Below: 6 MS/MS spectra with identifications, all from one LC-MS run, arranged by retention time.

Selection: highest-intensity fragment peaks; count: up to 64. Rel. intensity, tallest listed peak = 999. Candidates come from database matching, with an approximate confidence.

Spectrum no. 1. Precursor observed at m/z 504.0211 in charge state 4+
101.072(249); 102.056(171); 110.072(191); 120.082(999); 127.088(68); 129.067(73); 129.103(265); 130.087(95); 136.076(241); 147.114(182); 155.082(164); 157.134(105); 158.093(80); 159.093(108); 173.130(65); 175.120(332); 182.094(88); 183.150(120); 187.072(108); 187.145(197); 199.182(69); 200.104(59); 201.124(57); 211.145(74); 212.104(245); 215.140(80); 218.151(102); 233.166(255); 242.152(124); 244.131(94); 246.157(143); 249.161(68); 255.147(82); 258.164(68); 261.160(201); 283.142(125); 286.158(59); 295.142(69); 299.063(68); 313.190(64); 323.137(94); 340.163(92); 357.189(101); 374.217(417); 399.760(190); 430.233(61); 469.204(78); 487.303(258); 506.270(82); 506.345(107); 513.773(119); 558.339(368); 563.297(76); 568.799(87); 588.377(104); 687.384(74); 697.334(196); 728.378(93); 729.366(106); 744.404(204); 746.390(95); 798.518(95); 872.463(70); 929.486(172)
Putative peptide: QKVENFIQPGGAGEALQAR
Conf.: 99%
Peak identities: immonium F at 120.082 | y3 at 374.217 | y5 at 558.339 | y1 at 175.120 | y4 at 487.303 | internal-FI-CO at 233.166 | a1 at 101.072 | internal-PGG at 212.104 | y7 at 744.404 | internal-FI at 261.160 | y10 at 929.486 | immonium E at 102.056 | internal-PG at 155.082 | y2 at 246.157 | internal-QPG at 283.142 | internal-IQ at 242.152 | y11^2 at 513.773 | internal-GE at 187.072 | b6-NH3 at 729.366 | y3-NH3 at 357.189 | b6 at 746.390 | internal-QPGG at 340.163 | y12-H2O^2 at 568.799 | y1-NH3 at 158.093 | internal-PGGAGE at 469.204 | y6 at 687.384 | internal-GA at 129.067 | y9 at 872.463 | internal-PG-CO at 127.088 | internal-ALQ at 313.190 | internal-QA at 200.104

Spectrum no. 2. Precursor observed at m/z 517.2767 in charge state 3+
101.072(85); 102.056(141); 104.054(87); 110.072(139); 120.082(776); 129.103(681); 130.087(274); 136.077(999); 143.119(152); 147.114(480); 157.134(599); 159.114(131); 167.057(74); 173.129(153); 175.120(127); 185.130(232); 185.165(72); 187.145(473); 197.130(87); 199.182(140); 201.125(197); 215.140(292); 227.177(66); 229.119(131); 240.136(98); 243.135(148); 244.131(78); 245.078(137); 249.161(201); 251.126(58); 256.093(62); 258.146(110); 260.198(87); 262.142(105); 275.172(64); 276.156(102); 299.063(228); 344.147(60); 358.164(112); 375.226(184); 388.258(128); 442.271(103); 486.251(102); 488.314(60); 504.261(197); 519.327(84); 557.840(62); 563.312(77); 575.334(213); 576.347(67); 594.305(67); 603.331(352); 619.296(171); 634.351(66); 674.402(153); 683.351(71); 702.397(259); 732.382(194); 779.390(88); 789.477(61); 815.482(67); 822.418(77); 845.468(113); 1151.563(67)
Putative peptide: AITLEDKFEDLGAK
Conf.: 90%
Peak identities: immonium F at 120.082 | y1-H2O at 129.103 | a2 at 157.134 | y1 at 147.114 | y1-NH3 at 130.087 | b2 at 185.130 | y2-NH3 at 201.125 | immonium E at 102.056 | y4 at 388.258 | internal-LED at 358.164 | y3-NH3 at 258.146 | y7 at 779.390 | y12^2 at 683.351 | y10 at 1151.563 | y3 at 275.172

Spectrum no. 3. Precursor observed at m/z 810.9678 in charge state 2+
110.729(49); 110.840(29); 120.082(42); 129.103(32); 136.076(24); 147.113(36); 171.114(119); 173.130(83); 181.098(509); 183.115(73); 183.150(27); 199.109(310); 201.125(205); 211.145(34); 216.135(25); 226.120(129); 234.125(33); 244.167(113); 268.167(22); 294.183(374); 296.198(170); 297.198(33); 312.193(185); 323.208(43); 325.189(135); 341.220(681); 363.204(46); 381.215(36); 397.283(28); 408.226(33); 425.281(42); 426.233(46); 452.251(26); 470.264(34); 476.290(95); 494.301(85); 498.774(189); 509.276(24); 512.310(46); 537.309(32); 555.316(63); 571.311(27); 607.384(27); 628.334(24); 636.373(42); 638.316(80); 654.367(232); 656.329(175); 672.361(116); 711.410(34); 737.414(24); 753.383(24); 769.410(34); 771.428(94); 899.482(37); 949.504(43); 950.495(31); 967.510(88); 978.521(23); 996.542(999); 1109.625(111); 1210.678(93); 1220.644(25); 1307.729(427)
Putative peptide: LSIPTLPQVTTEPPK
Conf.: 99%
Peak identities: y9 at 996.542 | y3 at 341.220 | internal-PT-H2O at 181.098 | y12 at 1307.729 | internal-IPT-H2O at 294.183 | internal-PT at 199.109 | y12^2 at 654.367 | b2 at 201.125 | y9^2 at 498.774 | internal-IPT at 312.193 | internal-PQVTTE at 656.329 | b3-H2O at 296.198 | internal-PQV at 325.189 | internal-PQ at 226.120 | internal-PT-CO at 171.114 | y6 at 672.361 | y2 at 244.167 | y10 at 1109.625 | y7 at 771.428 | y11 at 1210.678 | b5-H2O at 494.301 | a2 at 173.130 | b2-H2O at 183.115 | y10^2 at 555.316 | b5 at 512.310 | y3-H2O at 323.208 | internal-PTLPQV at 636.373 | internal-IPTL at 425.281 | y8 at 899.482 | y1 at 147.113 | y4 at 470.264 | internal-IP at 211.145 | internal-PTLPQ at 537.309 | y1-H2O at 129.103 | internal-IP-CO at 183.150 | y5 at 571.311 | b6-H2O at 607.384 | y4-H2O at 452.251 | y9-H2O at 978.521

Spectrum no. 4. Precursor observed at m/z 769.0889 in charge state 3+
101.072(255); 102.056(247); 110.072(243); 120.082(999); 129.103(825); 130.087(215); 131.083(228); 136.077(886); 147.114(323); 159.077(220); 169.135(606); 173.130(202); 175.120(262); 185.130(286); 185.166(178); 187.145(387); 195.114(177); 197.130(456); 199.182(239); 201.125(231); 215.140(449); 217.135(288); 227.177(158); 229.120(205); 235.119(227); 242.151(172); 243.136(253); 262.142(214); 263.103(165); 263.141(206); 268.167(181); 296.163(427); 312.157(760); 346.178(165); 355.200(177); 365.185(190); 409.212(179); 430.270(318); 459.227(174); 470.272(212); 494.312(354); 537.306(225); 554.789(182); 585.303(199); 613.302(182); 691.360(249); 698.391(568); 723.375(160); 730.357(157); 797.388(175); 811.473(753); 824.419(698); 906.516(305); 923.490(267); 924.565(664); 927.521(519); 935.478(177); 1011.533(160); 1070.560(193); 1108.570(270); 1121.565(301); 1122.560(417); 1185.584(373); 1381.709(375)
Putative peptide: KNNVELILPVDFVTADKFDK
Conf.: 99%
Peak identities: immonium F at 120.082 | y1-H2O at 129.103 | internal-PVD at 312.157 | b7 at 811.473 | y7 at 824.419 | b8 at 924.565 | b6 at 698.391 | y12 at 1381.709 | y10 at 1185.584 | y1 at 147.114 | y8 at 923.490 | y12^2 at 691.360 | immonium E at 102.056 | y4 at 537.306 | y1-NH3 at 130.087 | y2 at 262.142 | b5 at 585.303 | y9 at 1070.560 | y3 at 409.212 | internal-PVDF at 459.227 | y6 at 723.375

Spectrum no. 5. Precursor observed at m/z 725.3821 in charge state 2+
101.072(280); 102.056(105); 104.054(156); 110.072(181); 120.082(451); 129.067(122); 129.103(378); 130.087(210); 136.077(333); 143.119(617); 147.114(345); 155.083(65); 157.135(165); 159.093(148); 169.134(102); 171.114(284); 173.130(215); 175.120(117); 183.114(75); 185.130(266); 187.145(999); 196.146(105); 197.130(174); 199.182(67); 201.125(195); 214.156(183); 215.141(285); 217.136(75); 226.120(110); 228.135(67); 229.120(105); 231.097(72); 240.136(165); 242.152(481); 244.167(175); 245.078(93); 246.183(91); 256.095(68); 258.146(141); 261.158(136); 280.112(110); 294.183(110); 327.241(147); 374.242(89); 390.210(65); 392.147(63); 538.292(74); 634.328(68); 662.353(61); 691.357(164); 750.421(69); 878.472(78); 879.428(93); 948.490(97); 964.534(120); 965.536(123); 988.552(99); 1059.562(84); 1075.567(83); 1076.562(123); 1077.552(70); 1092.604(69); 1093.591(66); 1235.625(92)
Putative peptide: TIEDIDEFLLNK
Conf.: 90%
Peak identities: a2 at 187.145 | immonium F at 120.082 | y1-H2O at 129.103 | y1 at 147.114 | b2 at 215.141 | y1-NH3 at 130.087 | b2-H2O at 197.130 | y2 at 261.158 | immonium E at 102.056 | y10 at 1235.625 | y3 at 374.242 | y7 at 878.472 | internal-DEF at 392.147

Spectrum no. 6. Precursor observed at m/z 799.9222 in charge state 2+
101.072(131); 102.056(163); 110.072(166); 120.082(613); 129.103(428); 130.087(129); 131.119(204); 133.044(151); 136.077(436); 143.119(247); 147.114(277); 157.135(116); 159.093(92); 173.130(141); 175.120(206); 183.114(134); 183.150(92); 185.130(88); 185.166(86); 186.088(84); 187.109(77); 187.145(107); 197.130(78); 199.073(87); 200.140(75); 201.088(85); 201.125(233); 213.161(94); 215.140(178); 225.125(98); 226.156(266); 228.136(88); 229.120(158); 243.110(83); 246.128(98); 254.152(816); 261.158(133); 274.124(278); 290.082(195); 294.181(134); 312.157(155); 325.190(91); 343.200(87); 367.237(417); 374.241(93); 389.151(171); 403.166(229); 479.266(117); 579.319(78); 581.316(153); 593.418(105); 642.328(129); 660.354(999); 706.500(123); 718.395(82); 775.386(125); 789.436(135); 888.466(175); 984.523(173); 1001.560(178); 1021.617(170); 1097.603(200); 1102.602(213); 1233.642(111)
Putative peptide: IC(cam)EVLTQLYNAFK
Conf.: 99%
Peak identities: immonium F at 120.082 | immonium Y at 136.077 | y1-H2O at 129.103 | b2 at 274.124 | y1 at 147.114 | b3 at 403.166 | y9 at 1097.603 | y8 at 984.523 | internal-C(cam)EV at 389.151 | immonium E at 102.056 | immonium C(cam) at 133.044 | y2 at 294.181 | immonium Q at 101.072 | y5 at 642.328 | y1-NH3 at 130.087 | y4 at 479.266 | a2 at 246.128 | internal-LTQ-H2O at 325.190 | internal-LTQ at 343.200

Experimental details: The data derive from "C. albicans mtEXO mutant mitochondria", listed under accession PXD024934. Material from Candida albicans was analysed. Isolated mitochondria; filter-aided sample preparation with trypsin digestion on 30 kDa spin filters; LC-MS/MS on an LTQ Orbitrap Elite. The peptides result from digestion with trypsin. Peptides were fragmented with HCD and the spectra were recorded on LTQ Orbitrap Elite.